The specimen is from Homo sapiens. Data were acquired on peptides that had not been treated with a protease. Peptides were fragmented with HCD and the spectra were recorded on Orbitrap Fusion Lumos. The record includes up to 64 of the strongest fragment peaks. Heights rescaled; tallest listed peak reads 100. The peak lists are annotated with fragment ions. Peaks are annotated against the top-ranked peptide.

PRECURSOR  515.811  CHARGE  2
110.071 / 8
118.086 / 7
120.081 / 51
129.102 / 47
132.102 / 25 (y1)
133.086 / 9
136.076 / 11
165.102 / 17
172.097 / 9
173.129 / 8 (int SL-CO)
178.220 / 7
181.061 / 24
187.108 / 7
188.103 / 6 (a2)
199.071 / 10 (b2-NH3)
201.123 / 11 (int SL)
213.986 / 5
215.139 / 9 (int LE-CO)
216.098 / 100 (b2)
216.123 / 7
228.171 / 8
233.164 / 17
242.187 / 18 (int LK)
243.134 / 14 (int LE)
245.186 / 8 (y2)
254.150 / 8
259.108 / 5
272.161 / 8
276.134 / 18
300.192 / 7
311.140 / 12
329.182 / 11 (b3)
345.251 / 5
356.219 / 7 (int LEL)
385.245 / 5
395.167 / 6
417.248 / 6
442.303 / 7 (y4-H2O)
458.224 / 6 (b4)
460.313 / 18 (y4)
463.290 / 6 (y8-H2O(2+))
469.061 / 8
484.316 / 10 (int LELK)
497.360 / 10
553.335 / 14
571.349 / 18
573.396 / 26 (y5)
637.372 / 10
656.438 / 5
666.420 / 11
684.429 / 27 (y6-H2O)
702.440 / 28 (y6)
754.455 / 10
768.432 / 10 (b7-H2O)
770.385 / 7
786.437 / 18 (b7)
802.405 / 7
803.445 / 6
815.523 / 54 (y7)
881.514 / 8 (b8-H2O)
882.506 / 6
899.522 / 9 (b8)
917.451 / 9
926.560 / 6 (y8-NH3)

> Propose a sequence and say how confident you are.
SQLELKSLI - 0.99

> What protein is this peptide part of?
Mitogen-activated protein kinase 6 (MAPK6, Q16659), residues 558 to 566.